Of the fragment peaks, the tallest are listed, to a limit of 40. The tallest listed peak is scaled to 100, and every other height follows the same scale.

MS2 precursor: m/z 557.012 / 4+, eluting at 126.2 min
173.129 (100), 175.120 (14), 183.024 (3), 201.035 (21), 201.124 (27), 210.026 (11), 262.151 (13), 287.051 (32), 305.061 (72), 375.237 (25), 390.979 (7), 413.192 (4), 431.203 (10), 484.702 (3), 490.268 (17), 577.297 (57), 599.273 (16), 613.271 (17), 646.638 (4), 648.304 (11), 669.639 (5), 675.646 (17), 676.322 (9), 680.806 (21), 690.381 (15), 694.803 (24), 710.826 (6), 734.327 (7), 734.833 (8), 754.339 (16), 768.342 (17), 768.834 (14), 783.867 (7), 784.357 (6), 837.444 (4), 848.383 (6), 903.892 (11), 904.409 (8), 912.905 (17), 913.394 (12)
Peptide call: TVSIEEVGDSGLYFLSDLSR, carrying a calcium ion in place of two protons (+37.947 Da) at an undetermined site
Chance of being right: 0.90
Measured neutral mass: 2224.019 Da
Explained peaks:
173.129 100 a_2
175.120 14 y_1
183.024 3 unassigned
201.035 21 unassigned
201.124 27 b_2
210.026 11 unassigned
262.151 13 y_2
287.051 32 unassigned
305.061 72 unassigned
375.237 25 y_3
390.979 7 unassigned
413.192 4 unassigned
431.203 10 unassigned
484.702 3 unassigned
490.268 17 y_4
577.297 57 y_5
599.273 16 unassigned
613.271 17 unassigned
646.638 4 unassigned
648.304 11 unassigned
669.639 5 unassigned
675.646 17 unassigned
676.322 9 unassigned
680.806 21 unassigned
690.381 15 y_6
694.803 24 unassigned
710.826 6 unassigned
734.327 7 y_13 2+
734.833 8 y_13 2+ M+1
754.339 16 unassigned
768.342 17 unassigned
768.834 14 unassigned
783.867 7 y_14 2+
784.357 6 unassigned
837.444 4 y_7
848.383 6 y_15 2+
903.892 11 y_16-H2O 2+
904.409 8 unassigned
912.905 17 y_16 2+
913.394 12 unassigned

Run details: Digestion of the proteins employed trypsin. The instrument in this experiment was Q Exactive.